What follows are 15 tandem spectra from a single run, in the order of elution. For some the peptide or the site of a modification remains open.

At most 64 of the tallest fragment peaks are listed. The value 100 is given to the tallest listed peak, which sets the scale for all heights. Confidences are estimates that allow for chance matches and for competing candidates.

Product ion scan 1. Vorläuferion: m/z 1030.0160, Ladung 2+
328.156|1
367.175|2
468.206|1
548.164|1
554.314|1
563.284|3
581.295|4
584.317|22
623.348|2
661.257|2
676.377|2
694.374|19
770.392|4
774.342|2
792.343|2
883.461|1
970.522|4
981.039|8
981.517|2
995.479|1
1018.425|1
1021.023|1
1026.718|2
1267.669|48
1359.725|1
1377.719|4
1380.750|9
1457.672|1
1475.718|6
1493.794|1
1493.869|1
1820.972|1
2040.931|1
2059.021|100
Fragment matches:
m/z 2059.021: p
m/z 1267.669: y11
m/z 584.317: y5
m/z 694.374: b7-H3PO4
m/z 1380.750: y12
m/z 981.039: p-H3PO4^2
m/z 1475.718: b13
m/z 581.295: b6-H3PO4
m/z 970.522: y8
m/z 770.392: y6
m/z 1377.719: b13-H3PO4
m/z 792.343: b7
m/z 661.257: b6-H2O
m/z 774.342: b7-H2O
m/z 883.461: y7
m/z 1820.972: y16
m/z 468.206: b5-H3PO4
m/z 1021.023: p-H2O^2
m/z 554.314: internal PETLL
m/z 548.164: b5-H2O
m/z 1457.672: b13-H2O
m/z 1493.869: y13
Sequence: AS(ph)PETLLPSLSIWPPSQR 0.90
Monoisotopic mass: 2058.0187 Da
Bond coverage: 8 of 17
Order not fixed by the main ion series: A1-S2, P3-T5, P8-L10, P14-R18

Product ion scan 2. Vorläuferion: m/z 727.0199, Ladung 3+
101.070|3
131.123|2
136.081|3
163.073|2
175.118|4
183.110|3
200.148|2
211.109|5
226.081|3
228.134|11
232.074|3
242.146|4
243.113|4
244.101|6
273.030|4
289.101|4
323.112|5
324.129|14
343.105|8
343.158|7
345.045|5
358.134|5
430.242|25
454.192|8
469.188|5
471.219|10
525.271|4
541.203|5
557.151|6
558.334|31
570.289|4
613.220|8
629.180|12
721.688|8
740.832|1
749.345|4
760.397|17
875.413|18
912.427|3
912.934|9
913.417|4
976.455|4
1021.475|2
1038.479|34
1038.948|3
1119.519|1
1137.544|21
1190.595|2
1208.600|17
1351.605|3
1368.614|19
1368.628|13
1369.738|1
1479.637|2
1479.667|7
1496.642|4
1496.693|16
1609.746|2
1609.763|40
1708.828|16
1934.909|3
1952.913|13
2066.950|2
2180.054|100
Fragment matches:
m/z 1609.763: y14
m/z 1038.479: y9
m/z 558.334: y5
m/z 430.242: y4
m/z 1137.544: y10
m/z 875.413: y8
m/z 1208.600: y11
m/z 760.397: y7
m/z 1708.828: y15
m/z 1496.693: y13
m/z 1368.628: y12
m/z 228.134: b2
m/z 471.219: b4
m/z 454.192: b4-NH3
m/z 1479.667: y13-NH3
m/z 211.109: b2-NH3
m/z 358.134: internal NQD
m/z 570.289: b5
m/z 175.118: y1
m/z 976.455: y17^2
m/z 1351.605: y12-NH3
m/z 101.070: immonium Q
m/z 232.074: internal C(cam)A
m/z 912.427: y16^2
m/z 1934.909: y17-NH3
m/z 1021.475: y9-NH3
m/z 1190.595: y11-H2O
Sequence: LNQDVLQC(cam)AVYDSDKPSAR 0.99
Monoisotopic mass: 2178.0375 Da
Bond coverage: 14 of 18
Order not fixed by the main ion series: L1-N2, S13-D14, P16-A18

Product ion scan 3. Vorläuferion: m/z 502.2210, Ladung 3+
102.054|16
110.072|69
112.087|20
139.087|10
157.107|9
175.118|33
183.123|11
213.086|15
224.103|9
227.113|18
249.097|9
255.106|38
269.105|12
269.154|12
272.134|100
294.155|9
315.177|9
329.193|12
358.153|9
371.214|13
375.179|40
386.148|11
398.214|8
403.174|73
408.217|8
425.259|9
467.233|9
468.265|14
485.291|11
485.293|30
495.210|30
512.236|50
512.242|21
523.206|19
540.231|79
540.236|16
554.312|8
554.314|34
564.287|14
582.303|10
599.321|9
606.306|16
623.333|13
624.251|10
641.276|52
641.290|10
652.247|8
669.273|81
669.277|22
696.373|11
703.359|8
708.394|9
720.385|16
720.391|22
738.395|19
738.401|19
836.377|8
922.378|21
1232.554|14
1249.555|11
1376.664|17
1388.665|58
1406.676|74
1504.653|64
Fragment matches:
m/z 272.134: b2
m/z 403.174: b3
m/z 110.072: immonium H
m/z 1504.653: p
m/z 641.276: a5
m/z 512.236: a4
m/z 375.179: a3
m/z 255.106: b2-NH3
m/z 554.314: y5-H3PO4
m/z 175.118: y1
m/z 485.293: y4
m/z 669.277: b5
m/z 922.378: b8-H3PO4
m/z 112.087: immonium R-NH3
m/z 523.206: b4-NH3
m/z 738.401: y7-H3PO4
m/z 540.236: b4
m/z 102.054: immonium E
m/z 468.265: y4-NH3
m/z 1232.554: b11-H3PO4
m/z 371.214: y3-NH3
m/z 386.148: b3-NH3
m/z 157.107: y1-H2O
m/z 836.377: y7
m/z 652.247: b5-NH3
Sequence: RDMHEPSS(ph)PGRR 0.85 / RDMHEPS(ph)SPGRR 0.15
Monoisotopic mass: 1503.6402 Da
Bond coverage: 6 of 11
Order not fixed by the main ion series: R1-D2, P6-S8, P9-R11

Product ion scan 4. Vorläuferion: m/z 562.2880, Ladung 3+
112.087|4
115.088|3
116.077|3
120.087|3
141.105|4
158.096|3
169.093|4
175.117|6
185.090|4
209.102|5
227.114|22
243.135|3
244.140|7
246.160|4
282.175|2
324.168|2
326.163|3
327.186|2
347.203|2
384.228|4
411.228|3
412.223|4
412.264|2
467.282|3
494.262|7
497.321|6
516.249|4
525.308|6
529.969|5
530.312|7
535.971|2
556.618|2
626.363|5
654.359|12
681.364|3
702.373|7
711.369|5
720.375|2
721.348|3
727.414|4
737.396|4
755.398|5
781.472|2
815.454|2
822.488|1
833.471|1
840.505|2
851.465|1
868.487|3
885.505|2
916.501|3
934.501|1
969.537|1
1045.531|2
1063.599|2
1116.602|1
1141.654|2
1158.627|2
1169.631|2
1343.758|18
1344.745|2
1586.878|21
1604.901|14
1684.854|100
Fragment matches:
m/z 1684.854: p
m/z 227.114: b2-NH3
m/z 1343.758: y12-H3PO4
m/z 654.359: b6
m/z 494.262: y4
m/z 244.140: b2
m/z 175.117: y1
m/z 497.321: a5
m/z 525.308: b5
m/z 626.363: a6
m/z 755.398: b7
m/z 412.223: b4
m/z 737.396: b7-H2O
m/z 246.160: y2
m/z 112.087: immonium R-NH3
m/z 516.249: y8^2
m/z 721.348: y12^2
m/z 868.487: b8
m/z 347.203: y3
m/z 324.168: b3-NH3
m/z 556.618: p-NH3^3
m/z 851.465: b8-NH3
Sequence: SRPALETIRS(ph)FTAR 0.90 / SRPALET(ph)IRSFTAR 0.10
Monoisotopic mass: 1683.8458 Da
Bond coverage: 10 of 13
Order not fixed by the main ion series: S1-R2, P3-A4, R9-S10

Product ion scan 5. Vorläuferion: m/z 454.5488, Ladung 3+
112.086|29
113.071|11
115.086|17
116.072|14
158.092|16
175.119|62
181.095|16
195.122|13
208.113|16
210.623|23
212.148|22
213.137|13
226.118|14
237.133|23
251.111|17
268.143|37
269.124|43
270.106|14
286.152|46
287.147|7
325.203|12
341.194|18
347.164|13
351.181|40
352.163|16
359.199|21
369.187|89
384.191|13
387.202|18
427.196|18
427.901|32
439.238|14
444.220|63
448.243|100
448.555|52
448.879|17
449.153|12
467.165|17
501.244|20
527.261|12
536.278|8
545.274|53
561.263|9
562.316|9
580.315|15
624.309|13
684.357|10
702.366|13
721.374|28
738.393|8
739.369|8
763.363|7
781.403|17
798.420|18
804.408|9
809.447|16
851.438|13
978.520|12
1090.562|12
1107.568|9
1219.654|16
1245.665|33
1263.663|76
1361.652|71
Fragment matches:
m/z 448.243: y8^2
m/z 369.187: b3-H3PO4
m/z 444.220: y4
m/z 175.119: y1
m/z 545.274: y5
m/z 286.152: b2
m/z 269.124: b2-NH3
m/z 268.143: b2-H2O
m/z 112.086: immonium R-NH3
m/z 798.420: y7
m/z 427.196: y4-NH3
m/z 467.165: b3
m/z 781.403: y7-NH3
m/z 448.879: p-NH3^3
m/z 158.092: y1-NH3
m/z 439.238: y8-H2O^2
m/z 270.106: internal PGD
m/z 347.164: y3
m/z 624.309: internal PRTPGD
m/z 449.153: b3-H2O
m/z 978.520: y9-H3PO4
m/z 527.261: y5-H2O
Sequence: ERT(ph)PPRTPGDR 0.99
Monoisotopic mass: 1360.6249 Da
Bond coverage: 7 of 10
Order not fixed by the main ion series: E1-R2, P5-R6, G9-D10

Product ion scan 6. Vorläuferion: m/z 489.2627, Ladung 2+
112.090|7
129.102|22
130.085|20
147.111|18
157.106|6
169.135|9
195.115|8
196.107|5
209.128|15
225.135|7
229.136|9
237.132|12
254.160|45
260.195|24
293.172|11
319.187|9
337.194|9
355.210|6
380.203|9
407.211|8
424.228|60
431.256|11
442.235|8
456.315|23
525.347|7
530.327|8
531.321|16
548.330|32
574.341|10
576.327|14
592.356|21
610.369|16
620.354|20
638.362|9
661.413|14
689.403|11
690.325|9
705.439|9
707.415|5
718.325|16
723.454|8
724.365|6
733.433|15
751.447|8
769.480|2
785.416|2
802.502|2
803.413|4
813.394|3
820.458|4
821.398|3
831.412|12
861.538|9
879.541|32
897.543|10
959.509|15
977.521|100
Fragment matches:
m/z 424.228: b4-H3PO4
m/z 254.160: b2
m/z 260.195: y2
m/z 456.315: y4
m/z 129.102: y1-H2O
m/z 620.354: b6-H3PO4
m/z 130.085: y1-NH3
m/z 147.111: y1
m/z 718.325: b6
m/z 733.433: b7-H3PO4
m/z 831.412: b7
m/z 237.132: b2-NH3
m/z 337.194: b3-H2O
m/z 407.211: b7-H2O^2
m/z 525.347: y5-H3PO4
m/z 724.365: y6
m/z 355.210: b3
m/z 803.413: y7-H2O
m/z 813.394: b7-H2O
Sequence: RPTS(ph)PVLK 0.98
Monoisotopic mass: 976.5107 Da
Bond coverage: 5 of 7
Order not fixed by the main ion series: R1-P2, P5-V6

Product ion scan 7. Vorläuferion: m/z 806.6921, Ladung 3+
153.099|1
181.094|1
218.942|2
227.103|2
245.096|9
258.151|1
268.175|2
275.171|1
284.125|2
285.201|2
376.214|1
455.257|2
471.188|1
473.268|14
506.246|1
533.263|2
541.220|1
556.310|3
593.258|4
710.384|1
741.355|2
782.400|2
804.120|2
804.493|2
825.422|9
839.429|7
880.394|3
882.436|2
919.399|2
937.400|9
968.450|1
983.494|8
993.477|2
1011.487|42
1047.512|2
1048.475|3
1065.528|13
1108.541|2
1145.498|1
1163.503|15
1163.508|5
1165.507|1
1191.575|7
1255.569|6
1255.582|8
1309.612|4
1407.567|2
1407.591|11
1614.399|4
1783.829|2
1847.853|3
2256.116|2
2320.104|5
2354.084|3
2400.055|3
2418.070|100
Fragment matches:
m/z 2418.070: p
m/z 1011.487: b9
m/z 1163.503: y10
m/z 473.268: y4
m/z 1065.528: y10-H3PO4
m/z 1407.591: y12
m/z 937.400: y8
m/z 245.096: internal PM(ox)
m/z 825.422: b7
m/z 983.494: a9
m/z 1191.575: b11-CH4SO
m/z 839.429: y8-H3PO4
m/z 1255.569: b11
m/z 1309.612: y12-H3PO4
m/z 556.310: y5-H3PO4
m/z 1847.853: b17-H3PO4
m/z 880.394: y7
m/z 882.436: b8
m/z 1108.541: b10
m/z 227.103: internal EP
m/z 782.400: y7-H3PO4
m/z 268.175: b2-NH3
m/z 285.201: b2
m/z 993.477: b9-H2O
m/z 919.399: y8-H2O
m/z 455.257: y4-H2O
m/z 284.125: internal GEP
m/z 533.263: y10-H3PO4^2
m/z 1145.498: y20^2
m/z 506.246: b9^2
m/z 968.450: y9-H3PO4
m/z 710.384: b6
m/z 471.188: internal EPM(ox)P
m/z 275.171: y2
m/z 376.214: y3
Sequence: KRPAQEDGEPM(ox)PEGPET(ph)PTQK 0.99
Monoisotopic mass: 2417.0570 Da
Bond coverage: 13 of 20
Order not fixed by the main ion series: P3-E6, P12-E13, P15-T17, Q20-K21

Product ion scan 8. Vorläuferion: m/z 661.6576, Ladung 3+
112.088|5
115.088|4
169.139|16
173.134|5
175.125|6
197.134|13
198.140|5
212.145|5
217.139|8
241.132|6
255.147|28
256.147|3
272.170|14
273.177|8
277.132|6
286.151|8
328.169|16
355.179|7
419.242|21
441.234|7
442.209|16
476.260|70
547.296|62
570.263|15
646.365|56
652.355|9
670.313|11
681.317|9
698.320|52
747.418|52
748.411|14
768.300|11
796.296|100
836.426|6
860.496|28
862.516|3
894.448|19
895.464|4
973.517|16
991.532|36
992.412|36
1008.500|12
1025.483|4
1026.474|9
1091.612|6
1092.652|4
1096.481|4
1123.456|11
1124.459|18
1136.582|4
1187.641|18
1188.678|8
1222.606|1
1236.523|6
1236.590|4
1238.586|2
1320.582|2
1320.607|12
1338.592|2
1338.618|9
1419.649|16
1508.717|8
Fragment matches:
m/z 796.296: b6
m/z 476.260: y4
m/z 547.296: y5
m/z 646.365: y6
m/z 747.418: y7
m/z 698.320: b6-H3PO4
m/z 991.532: y9
m/z 992.412: b8
m/z 860.496: y8
m/z 255.147: y2-NH3
m/z 419.242: y3
m/z 894.448: b8-H3PO4
m/z 1187.641: y11
m/z 442.209: b4-H3PO4
m/z 328.169: internal PVM
m/z 973.517: y9-H2O
m/z 570.263: b5-H3PO4
m/z 272.170: y2
m/z 768.300: a6
m/z 1123.456: b9
m/z 286.151: b2
m/z 1236.523: b10
m/z 1025.483: b9-H3PO4
Sequence: RES(ph)SQQPVMLTVAGFPR 0.50 / RESS(ph)QQPVMLTVAGFPR 0.45

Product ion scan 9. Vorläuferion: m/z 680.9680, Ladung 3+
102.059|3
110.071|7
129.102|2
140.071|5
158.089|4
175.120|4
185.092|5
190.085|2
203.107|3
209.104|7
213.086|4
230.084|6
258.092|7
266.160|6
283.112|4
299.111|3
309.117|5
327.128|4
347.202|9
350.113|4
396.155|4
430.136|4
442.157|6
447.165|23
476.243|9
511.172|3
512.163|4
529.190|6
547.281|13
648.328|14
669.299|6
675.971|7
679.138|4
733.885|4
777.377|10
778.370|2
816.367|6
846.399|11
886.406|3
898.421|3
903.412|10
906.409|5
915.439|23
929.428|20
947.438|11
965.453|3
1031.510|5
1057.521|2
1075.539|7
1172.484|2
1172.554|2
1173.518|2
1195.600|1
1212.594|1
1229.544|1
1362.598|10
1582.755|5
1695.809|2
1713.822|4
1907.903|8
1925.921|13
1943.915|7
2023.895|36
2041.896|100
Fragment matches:
m/z 648.328: y6
m/z 547.281: y5
m/z 947.438: y9-H3PO4
m/z 846.399: y8-H3PO4
m/z 777.377: y7
m/z 476.243: y4
m/z 347.202: y3
m/z 110.071: immonium H
m/z 1075.539: y10-H3PO4
m/z 529.190: b5-H2O
m/z 442.157: b4-H2O
m/z 213.086: b2-H2O
m/z 175.120: y1
m/z 327.128: b3-H2O
m/z 1173.518: y10
m/z 1212.594: y11-H3PO4
Sequence: ETNDSLAHKTS(ph)ETAEATR 0.85 / ETNDSLAHKT(ph)SETAEATR 0.10
Monoisotopic mass: 2039.8797 Da
Bond coverage: 7 of 17
Order not fixed by the main ion series: E1-H8, K9-S11, A16-T17

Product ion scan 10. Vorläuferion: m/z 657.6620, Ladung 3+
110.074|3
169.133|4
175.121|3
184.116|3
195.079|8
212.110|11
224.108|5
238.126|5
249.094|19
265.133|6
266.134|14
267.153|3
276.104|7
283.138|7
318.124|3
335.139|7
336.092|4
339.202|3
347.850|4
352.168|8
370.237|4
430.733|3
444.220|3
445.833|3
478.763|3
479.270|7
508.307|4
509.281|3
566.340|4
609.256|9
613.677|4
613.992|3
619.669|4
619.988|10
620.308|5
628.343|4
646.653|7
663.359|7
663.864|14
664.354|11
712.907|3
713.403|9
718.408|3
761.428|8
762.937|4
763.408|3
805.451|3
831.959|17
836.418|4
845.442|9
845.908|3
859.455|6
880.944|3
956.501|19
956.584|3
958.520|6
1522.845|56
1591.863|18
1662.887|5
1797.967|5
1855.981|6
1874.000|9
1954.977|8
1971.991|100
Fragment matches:
m/z 956.501: y8
m/z 761.428: y14^2
m/z 352.168: b4-H3PO4
m/z 195.079: b2-NH3
m/z 663.359: y12^2
m/z 283.138: b3
m/z 265.133: b3-H2O
m/z 859.455: y7
m/z 836.418: y15-NH3^2
m/z 712.907: y13^2
m/z 110.074: immonium H
m/z 478.763: y8^2
m/z 175.121: y1
Sequence: NPAS(ph)PVAAARPPPHQQPR 0.90
Monoisotopic mass: 1969.9636 Da
Bond coverage: 7 of 17
Order not fixed by the main ion series: N1-A3, A7-R10, P12-P17

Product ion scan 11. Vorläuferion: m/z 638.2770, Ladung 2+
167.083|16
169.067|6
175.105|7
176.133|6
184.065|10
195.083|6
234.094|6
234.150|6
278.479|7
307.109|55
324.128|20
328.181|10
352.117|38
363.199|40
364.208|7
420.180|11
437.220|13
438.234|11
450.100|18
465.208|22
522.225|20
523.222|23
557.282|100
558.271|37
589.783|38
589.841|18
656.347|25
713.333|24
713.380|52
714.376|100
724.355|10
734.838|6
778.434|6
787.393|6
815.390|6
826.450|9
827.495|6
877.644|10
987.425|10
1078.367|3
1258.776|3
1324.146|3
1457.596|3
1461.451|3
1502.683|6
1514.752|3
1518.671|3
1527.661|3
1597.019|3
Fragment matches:
m/z 557.282: y5
m/z 713.380: y7
m/z 363.199: y3
m/z 656.347: y6
m/z 465.208: b5-H3PO4
m/z 522.225: b6-H3PO4
m/z 450.100: b4
m/z 826.450: y8
m/z 815.390: b9-H3PO4
Sequence: (pyro)-QGS(ph)NLGVGHSTR 0.90
Monoisotopic mass: 1274.5405 Da
Bond coverage: 5 of 11
Order not fixed by the main ion series: Q1-N4, G8-H9, S10-R12

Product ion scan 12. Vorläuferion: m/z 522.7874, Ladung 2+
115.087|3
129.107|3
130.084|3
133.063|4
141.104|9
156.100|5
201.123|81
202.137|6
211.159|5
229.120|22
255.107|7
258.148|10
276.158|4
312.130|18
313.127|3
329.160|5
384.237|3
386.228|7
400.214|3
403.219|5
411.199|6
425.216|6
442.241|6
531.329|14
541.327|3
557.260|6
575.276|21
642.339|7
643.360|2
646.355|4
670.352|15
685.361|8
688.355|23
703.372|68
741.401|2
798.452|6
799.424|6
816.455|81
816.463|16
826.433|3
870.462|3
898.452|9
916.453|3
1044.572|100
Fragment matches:
m/z 1044.572: p
m/z 201.123: a2
m/z 816.455: y7
m/z 703.372: y6
m/z 229.120: b2
m/z 670.352: b6
m/z 531.329: y4
m/z 258.148: y2-H2O
m/z 898.452: b8
m/z 685.361: y6-H2O
m/z 442.241: internal LGDR
m/z 798.452: y7-H2O
m/z 799.424: y7-NH3
m/z 329.160: internal GDR
m/z 276.158: y2
m/z 646.355: y5
m/z 130.084: y1-NH3
m/z 400.214: y7-NH3^2
Sequence: DILGDRVEK 0.99
Monoisotopic mass: 1043.5611 Da
Bond coverage: 7 of 8
Order not fixed by the main ion series: D1-I2

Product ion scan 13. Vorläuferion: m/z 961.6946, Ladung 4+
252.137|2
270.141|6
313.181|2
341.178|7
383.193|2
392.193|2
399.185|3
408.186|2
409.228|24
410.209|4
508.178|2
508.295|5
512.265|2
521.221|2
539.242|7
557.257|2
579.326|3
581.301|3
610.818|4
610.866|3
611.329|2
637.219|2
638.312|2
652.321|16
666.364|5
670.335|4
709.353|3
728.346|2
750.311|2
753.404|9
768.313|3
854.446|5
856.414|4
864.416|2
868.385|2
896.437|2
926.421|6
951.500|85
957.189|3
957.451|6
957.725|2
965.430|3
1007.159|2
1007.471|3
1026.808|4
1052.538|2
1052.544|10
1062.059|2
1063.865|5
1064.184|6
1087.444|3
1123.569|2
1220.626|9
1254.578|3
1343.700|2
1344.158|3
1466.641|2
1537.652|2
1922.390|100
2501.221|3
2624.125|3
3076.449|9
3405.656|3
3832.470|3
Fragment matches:
m/z 951.500: y9
m/z 409.228: y3
m/z 1052.544: y10
m/z 1220.626: y12
m/z 3076.449: y31
m/z 753.404: y7
m/z 341.178: b4-H3PO4
m/z 957.451: p-NH3^4
m/z 666.364: y6
m/z 1063.865: y32^3
m/z 508.295: y4
m/z 854.446: y8
m/z 670.335: b7-H3PO4
m/z 610.818: y12^2
m/z 957.189: p-H2O^4
m/z 768.313: b7
m/z 3405.656: y34
m/z 2624.125: b26
m/z 579.326: y5
m/z 2501.221: y24
m/z 1087.444: b10
m/z 383.193: internal PVAD
m/z 557.257: b6-H3PO4
m/z 750.311: b7-H2O
m/z 637.219: b6-H2O
m/z 508.178: b5-H2O
m/z 1007.159: y30^3
m/z 1123.569: y11
m/z 1537.652: b31-NH3^2
Sequence: ASS(ph)LSELGFDAGGASSGFFRPVADGC(cam)PATPTSSAVPHR 0.45 / AS(ph)SLSELGFDAGGASSGFFRPVADGC(cam)PATPTSSAVPHR 0.40 / ASSLS(ph)ELGFDAGGASSGFFRPVADGC(cam)PATPTSSAVPHR 0.05

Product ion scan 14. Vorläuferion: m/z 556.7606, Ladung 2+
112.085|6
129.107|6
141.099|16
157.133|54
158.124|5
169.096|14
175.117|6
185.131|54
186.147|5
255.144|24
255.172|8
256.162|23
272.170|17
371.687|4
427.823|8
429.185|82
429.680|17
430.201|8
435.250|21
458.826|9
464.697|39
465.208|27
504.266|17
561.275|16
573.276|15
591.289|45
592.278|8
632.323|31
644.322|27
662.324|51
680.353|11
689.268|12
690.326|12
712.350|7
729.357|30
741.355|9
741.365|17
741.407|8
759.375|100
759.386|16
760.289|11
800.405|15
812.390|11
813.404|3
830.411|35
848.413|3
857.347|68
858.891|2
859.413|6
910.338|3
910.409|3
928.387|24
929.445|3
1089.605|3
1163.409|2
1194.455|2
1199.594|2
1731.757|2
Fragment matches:
m/z 759.375: y7-H3PO4
m/z 429.185: y7^2
m/z 857.347: y7
m/z 185.131: b2
m/z 157.133: a2
m/z 662.324: y6-H3PO4
m/z 591.289: y5-H3PO4
m/z 464.697: y8^2
m/z 830.411: y8-H3PO4
m/z 255.144: y2-NH3
m/z 928.387: y8
m/z 256.162: b3
m/z 504.266: y4-H2O
m/z 272.170: y2
m/z 169.096: internal AP
m/z 689.268: y5
m/z 760.289: y6
m/z 112.085: immonium R-NH3
m/z 175.117: y1
Sequence: AIAPAS(ph)SYPR 0.60 / AIAPASS(ph)YPR 0.40

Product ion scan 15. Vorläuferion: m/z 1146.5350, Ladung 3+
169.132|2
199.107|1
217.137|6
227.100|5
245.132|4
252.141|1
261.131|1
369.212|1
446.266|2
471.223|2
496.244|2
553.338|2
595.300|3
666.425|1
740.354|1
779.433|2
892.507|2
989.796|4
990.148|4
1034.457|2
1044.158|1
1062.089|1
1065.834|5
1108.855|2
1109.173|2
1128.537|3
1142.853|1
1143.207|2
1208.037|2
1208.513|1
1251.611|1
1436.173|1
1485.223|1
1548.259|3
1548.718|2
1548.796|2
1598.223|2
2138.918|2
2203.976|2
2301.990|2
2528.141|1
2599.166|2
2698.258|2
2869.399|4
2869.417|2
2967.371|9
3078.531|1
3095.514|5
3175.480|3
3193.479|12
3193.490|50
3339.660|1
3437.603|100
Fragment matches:
m/z 3437.603: p
m/z 3193.490: b29-H3PO4
m/z 3193.479: y28
m/z 2967.371: y26
m/z 217.137: a2
m/z 3095.514: y28-H3PO4
m/z 2869.399: y26-H3PO4
m/z 245.132: b2
m/z 1548.259: y28-H3PO4^2
m/z 3175.480: y28-H2O
m/z 2301.990: y19
m/z 2599.166: y22
m/z 2698.258: y23
m/z 446.266: y4
m/z 2203.976: y19-H3PO4
m/z 553.338: internal PTAVAL
m/z 496.244: internal PEPTA
m/z 471.223: b4
m/z 1208.037: y20^2
m/z 1548.718: y27^2
m/z 2138.918: y18
m/z 199.107: internal PT
m/z 2528.141: y21
m/z 369.212: internal PTAV
m/z 740.354: b7
Sequence: LMPEPTAVALLYAQQQQQLM(ox)HDNMGS(ph)GIEK 0.45 / LMPEPTAVALLYAQQQQQLMHDNM(ox)GS(ph)GIEK 0.40

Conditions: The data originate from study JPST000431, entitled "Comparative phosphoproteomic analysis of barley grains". The study asks how abscisic acid signalling through protein phosphorylation changes during after-ripening, when barley seed dormancy is lost. Phosphoproteomes of embryos from barley grains were compared. Recorded for this sample: organism: Hordeum vulgare; material: seed embryo; extract: phosphopeptide enrichment (HAMMOC). Peptides were produced with trypsin as the protease. The experiment used TripleTOF 5600 as its mass spectrometer.